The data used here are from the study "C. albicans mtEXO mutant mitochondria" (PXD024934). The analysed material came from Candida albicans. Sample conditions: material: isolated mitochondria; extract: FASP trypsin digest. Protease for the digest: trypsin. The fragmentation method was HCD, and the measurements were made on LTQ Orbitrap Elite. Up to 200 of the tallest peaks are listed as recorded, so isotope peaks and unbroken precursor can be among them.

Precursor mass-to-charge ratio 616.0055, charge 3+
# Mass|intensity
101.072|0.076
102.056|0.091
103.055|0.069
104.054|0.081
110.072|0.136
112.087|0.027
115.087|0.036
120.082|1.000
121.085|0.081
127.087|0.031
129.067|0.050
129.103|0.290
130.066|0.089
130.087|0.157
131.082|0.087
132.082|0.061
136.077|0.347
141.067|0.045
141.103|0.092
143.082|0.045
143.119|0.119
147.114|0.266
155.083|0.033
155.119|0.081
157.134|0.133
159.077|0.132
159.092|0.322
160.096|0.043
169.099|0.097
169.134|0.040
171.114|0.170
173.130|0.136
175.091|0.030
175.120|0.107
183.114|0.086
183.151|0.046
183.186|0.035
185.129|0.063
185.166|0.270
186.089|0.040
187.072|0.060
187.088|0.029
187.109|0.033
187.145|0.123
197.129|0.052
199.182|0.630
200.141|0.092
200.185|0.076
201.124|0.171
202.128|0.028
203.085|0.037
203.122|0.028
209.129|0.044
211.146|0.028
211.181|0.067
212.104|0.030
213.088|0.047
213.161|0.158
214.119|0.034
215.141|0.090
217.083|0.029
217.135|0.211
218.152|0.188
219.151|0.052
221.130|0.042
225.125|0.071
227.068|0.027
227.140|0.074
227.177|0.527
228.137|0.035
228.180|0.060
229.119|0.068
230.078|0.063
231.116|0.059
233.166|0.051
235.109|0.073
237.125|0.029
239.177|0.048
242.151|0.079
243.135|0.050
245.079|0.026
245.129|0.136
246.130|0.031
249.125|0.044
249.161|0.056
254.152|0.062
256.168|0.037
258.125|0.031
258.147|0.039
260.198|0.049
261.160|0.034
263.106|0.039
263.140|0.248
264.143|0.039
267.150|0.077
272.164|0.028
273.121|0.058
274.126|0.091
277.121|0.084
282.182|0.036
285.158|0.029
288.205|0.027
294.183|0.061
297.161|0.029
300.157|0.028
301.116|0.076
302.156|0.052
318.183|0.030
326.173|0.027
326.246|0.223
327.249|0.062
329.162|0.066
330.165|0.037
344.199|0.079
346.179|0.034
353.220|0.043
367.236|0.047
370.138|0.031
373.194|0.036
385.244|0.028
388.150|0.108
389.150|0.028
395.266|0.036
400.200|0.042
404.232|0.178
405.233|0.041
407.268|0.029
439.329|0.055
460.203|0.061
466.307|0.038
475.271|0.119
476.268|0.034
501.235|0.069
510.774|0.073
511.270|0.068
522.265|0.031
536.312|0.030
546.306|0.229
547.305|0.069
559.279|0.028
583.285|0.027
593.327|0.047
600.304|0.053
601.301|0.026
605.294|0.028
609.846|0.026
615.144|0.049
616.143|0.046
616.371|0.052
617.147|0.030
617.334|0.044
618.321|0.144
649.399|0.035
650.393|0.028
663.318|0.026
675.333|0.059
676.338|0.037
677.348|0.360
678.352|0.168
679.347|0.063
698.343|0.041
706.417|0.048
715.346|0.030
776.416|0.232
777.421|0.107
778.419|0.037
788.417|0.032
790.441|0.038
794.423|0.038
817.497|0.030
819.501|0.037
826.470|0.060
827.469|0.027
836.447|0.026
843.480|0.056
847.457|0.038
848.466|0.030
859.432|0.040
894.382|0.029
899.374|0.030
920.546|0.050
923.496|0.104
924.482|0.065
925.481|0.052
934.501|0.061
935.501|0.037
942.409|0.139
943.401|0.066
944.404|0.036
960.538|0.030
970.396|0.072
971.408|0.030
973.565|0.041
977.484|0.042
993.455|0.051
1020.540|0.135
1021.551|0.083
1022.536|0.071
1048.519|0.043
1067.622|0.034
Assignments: 147.114: y1+ +K, 218.152: y2+ +A, 404.232: y3+ +W, 475.271: y4+ +A, 546.306: y5+ +A, 677.348: y6+ +M, 776.416: y7+ +V, 1020.540: y9+ +PF, 510.774: y9++, 227.177: b2+ +II, 326.246: b3+ +V, 439.329: b4+ +L, 826.470: b8+, 129.103: y1-H2O+, 130.087: y1-NH3+, 200.141: y2-H2O+, 201.124: y2-NH3+, 559.279: y10-H2O++, 199.182: a2+, 115.087: internal AA-CO, 131.082: internal SA-CO, 141.067: internal SA-H2O, 143.082: internal AA, 159.077: internal SA, 175.091: internal MA-CO, 185.166: internal IV-CO, 186.089: internal AN, 203.085: internal MA, 203.122: internal VM-CO, 213.088: internal DP, 213.161: internal IV, 217.135: internal PF-CO, 230.078: internal ND, 231.116: internal VM, 245.129: internal PF, 254.152: internal LSA-H2O, 258.125: internal AW, 272.164: internal LSA, 273.121: internal SAN, 274.126: internal MAA, 301.116: internal AND, 302.156: internal VMA, 329.162: internal AAW, 344.199: internal PFV, 373.194: internal VMAA, 388.150: internal SAND, 400.200: internal AAWA, 460.203: internal MAAW, 104.054: immonium M, 120.082: immonium F, 159.092: immonium W, 121.085: immonium F isotope, 160.096: immonium W isotope, 200.185: a2+ isotope, 202.128: y2-NH3+ isotope, 228.180: b2+ isotope, 246.130: internal PF isotope, 327.249: b3+ isotope, 389.150: internal SAND isotope, 405.233: y3+ isotope, 547.305: y5+ isotope, 678.352: y6+ isotope, 777.421: y7+ isotope, 778.419: y7+ 2nd isotope, 827.469: b8+ isotope, 1021.551: y9+ isotope
First choice: IIVLSANDPFVMAAWAK (confident, 99%)
Modified residues: none | Explained intensity: 53% | Cleavages seen: 11 of 16 | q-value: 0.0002 | Taxon: Candida albicans